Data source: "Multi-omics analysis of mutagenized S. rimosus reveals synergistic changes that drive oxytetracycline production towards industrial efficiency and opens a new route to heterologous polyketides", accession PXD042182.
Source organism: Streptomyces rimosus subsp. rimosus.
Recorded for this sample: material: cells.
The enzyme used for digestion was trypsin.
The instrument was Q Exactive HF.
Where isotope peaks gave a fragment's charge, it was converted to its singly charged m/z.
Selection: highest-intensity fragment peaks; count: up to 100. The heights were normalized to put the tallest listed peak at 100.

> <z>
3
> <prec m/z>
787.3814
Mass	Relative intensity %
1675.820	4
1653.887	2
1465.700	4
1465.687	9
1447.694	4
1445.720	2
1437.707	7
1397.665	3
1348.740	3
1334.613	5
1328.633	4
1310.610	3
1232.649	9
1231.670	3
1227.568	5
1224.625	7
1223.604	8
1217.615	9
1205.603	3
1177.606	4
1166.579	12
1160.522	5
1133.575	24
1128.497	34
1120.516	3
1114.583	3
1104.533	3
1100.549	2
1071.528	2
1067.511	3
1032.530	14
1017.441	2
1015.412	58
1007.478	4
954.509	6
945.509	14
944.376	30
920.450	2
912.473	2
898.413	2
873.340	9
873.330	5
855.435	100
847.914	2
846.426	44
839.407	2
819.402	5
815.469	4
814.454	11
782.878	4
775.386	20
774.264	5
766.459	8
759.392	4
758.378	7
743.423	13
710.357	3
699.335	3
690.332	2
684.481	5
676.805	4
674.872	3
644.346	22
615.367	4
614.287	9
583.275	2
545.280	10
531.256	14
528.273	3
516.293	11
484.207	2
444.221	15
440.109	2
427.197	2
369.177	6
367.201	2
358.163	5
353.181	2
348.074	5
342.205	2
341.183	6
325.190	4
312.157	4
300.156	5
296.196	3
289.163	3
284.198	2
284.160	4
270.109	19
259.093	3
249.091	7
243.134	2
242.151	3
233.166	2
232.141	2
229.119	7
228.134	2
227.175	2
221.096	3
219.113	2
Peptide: HYDDDQVAALVTSVAMVNAANR, probability 0.99
PTMs: none | Elemental formula: C99H158N30O35S | Calculated mass: 2359.1227 Da | Precursor mass error: -0.1 ppm | Backbone bonds with an ion: 12 of 21 | Protein: Alkyl hydroperoxide reductase AhpD (ahpD1, A0ABY3YU00) | Residues: 118-139 | Precursor neutral mass: 2359.122 Da
Peak assignments:
internal QV 228.134
internal VAA 242.151
internal ALV 284.198
y2 289.163
y5 545.280
b11++ 614.287
y6 644.346
b6 774.264
y7 775.386
y8 846.426
b7 873.340
b8 944.376
b9 1015.412
y10 1032.530
b10 1128.497
y11 1133.575
b11 1227.568
y12 1232.649
b12-H2O 1310.610